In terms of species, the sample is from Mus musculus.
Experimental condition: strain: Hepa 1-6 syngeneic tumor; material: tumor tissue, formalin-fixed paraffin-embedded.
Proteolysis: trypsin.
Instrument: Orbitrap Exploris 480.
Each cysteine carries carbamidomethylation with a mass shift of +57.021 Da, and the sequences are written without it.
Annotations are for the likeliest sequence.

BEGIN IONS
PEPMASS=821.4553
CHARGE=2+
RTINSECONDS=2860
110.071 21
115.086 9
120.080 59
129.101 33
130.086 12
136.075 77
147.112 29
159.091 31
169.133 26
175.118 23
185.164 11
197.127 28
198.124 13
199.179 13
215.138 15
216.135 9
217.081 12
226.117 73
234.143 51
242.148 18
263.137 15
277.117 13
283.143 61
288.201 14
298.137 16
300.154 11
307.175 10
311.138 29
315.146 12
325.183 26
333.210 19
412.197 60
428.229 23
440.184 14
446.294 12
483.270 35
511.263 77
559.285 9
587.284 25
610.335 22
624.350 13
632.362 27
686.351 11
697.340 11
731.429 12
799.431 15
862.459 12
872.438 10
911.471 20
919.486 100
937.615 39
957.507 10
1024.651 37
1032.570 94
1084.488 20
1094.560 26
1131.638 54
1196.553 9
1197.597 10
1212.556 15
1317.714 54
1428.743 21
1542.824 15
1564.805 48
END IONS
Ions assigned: 129.101 -> y1-18; 130.086 -> y1-17; 147.112 -> y1; 159.091 -> imm W; 169.133 -> a2; 197.127 -> b2; 198.124 -> PQ-28 internal; 216.135 -> y2-18; 226.117 -> PQ internal; 234.143 -> y2; 300.154 -> GEI internal; 307.175 -> b3-18; 315.146 -> QW internal; 325.183 -> b3; 333.210 -> y3; 412.197 -> PQW internal; 446.294 -> y4; 483.270 -> a4; 511.263 -> b4; 610.335 -> b5; 624.350 -> PQWVL internal; 632.362 -> y6; 731.429 -> y7; 862.459 -> y8; 911.471 -> b8; 919.486 -> y9; 1032.570 -> y10; 1131.638 -> y11; 1317.714 -> y12; 1428.743 -> y13-17; 1542.824 -> y14
Call: VPQWVLGMVGEIVSK (0.99)
PTMs: none; Precursor error: +0.0 ppm; Share of listed intensity explained: 58%; Bond coverage: 13 of 14; From protein: N-acylethanolamine-hydrolyzing acid amidase (Naaa, Q9D7V9); Protein positions: 77-91; Organism: Mus musculus; Residues the ladder does not order: G10-E11